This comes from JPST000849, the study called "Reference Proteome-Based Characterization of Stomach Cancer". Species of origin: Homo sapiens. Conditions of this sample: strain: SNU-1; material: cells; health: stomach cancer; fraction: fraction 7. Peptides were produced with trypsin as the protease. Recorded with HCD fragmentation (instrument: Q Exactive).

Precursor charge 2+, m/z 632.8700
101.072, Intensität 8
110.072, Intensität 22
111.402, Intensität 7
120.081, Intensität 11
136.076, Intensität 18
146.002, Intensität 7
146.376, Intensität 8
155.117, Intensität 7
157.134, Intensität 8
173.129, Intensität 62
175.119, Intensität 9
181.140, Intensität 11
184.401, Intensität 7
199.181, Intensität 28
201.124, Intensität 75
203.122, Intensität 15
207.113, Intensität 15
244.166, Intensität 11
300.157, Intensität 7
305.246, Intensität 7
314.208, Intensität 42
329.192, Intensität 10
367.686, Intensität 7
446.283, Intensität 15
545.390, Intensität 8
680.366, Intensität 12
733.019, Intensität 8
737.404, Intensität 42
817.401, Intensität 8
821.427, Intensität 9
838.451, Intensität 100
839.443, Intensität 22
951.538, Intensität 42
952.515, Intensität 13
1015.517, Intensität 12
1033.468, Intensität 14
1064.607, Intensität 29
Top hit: TVLITGANSGLGR(+6.02) (prob. 99%)
PTMs: a heavy SILAC label on R13
Cleavages seen: 5 of 12
Species: Homo sapiens
Measured neutral mass: 1263.725 Da
Interpreted peaks: y1 = 181.140; y8 = 737.404; y9 = 838.451; y10 = 951.538; y11 = 1064.607; b2 = 201.124; b3 = 314.208; y9-NH3 = 821.427; a2 = 173.129